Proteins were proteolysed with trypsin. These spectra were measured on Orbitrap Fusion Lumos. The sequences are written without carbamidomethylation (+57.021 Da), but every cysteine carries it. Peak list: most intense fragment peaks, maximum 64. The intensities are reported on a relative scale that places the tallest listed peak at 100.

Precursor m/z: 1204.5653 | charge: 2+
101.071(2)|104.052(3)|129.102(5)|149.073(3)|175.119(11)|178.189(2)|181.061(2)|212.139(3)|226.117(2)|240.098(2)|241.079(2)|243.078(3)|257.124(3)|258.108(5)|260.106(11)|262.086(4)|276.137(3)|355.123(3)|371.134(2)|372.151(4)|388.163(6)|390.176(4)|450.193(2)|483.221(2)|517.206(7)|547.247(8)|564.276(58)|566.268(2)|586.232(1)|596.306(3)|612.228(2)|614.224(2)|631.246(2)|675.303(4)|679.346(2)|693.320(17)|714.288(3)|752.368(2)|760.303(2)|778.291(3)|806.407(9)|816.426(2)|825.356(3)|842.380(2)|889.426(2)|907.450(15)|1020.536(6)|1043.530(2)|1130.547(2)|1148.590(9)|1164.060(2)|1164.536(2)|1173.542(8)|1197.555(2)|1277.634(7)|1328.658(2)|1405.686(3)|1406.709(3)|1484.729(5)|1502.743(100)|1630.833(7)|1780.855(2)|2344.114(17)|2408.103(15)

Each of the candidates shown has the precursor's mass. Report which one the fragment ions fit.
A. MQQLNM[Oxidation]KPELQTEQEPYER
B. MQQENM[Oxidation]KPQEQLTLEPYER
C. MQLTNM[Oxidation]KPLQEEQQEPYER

B, that is, MQQENM[Oxidation]KPQEQLTLEPYER. The counts of b and y ions that match are 6 for A, 16 for B and 4 for C.

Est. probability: 99%
Matched peaks: 101.071 [immonium Q], 104.052 [immonium M], 175.119 [y1], 226.117 [internal-PQ], 240.098 [internal-QE-H2O], 243.078 [b2-NH3], 257.124 [internal-QQ], 258.108 [internal-QE], 260.106 [b2], 262.086 [internal-NM[Oxidation]], 276.137 [internal-M[Oxidation]K], 371.134 [b3-NH3], 372.151 [internal-QEN], 388.163 [b3], 450.193 [y3-NH3], 483.221 [internal-PQEQ], 517.206 [b4], 547.247 [y4-NH3], 564.276 [y4], 596.306 [internal-PQEQL], 614.224 [b5-NH3], 631.246 [b5], 675.303 [y5-H2O], 693.320 [y5], 714.288 [b6-CH4SO], 778.291 [b6], 806.407 [y6], 842.380 [b7-CH4SO], 907.450 [y7], 1020.536 [y8], 1148.590 [y9], 1277.634 [y10], 1405.686 [y11], 1484.729 [y12-H2O], 1502.743 [y12], 1630.833 [y13], 1780.855 [b15-CH4SO], 2408.103 [p]